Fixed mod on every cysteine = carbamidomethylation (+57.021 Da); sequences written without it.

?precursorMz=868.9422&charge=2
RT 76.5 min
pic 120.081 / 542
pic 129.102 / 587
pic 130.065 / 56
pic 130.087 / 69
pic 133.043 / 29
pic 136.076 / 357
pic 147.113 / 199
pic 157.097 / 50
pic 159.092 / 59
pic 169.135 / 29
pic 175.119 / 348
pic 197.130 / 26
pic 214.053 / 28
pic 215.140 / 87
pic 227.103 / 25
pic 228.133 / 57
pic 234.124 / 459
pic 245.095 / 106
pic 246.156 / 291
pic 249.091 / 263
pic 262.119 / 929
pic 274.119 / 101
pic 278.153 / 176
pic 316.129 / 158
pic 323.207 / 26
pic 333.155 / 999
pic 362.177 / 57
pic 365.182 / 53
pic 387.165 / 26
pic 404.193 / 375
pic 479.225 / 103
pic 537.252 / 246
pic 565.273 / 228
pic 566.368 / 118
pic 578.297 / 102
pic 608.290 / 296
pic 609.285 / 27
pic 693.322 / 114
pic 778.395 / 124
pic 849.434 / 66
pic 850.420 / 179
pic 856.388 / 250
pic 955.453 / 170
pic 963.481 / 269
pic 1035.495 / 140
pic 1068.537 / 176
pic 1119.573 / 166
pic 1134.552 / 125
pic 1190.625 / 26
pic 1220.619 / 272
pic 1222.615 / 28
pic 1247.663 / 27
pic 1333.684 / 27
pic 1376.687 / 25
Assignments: 147.113: y_1 +K, 278.153: y_2 +M, 537.252: y_4 +CV, 608.290: y_5 +A, 778.395: y_7 +GI, 849.434: y_8 +A, 963.481: y_9 +N, 1119.573: y_11 +GV, 1220.619: y_12 +T, 262.119: b_2 +NF, 333.155: b_3 +A, 404.193: b_4 +A, 129.102: y_1-H2O, 130.087: y_1-NH3, 245.095: b_2-NH3, 316.129: b_3-NH3, 387.165: b_4-NH3, 234.124: a_2, 157.097: internal GV, 197.130: internal IT-H2O, 215.140: internal IT, 120.081: F immonium, 133.043: C(cam) immonium
Top candidate: NFAAITGVNAGIACVMK
ID confidence: secure, 99%
PTMs: only the fixed ones | Formula: C75H125N21O22S2 | Calculated mass: 1735.8749 Da | Neutral mass: 1735.870 Da

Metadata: The sample was prepared from Arabidopsis thaliana. Sample conditions: strain: Col-0; material: roots; treatment: naphthyl acetic acid; dose: 5 µM; time: 3 days after treatment (17 days growth); medium: 0.3x Murashige and Skoog, 1% sucrose, liquid; extract: anti-GFP co-immunoprecipitation of crosslinked microsomes. Peptides were generated by digestion with trypsin. For these measurements the instrument was Q Exactive.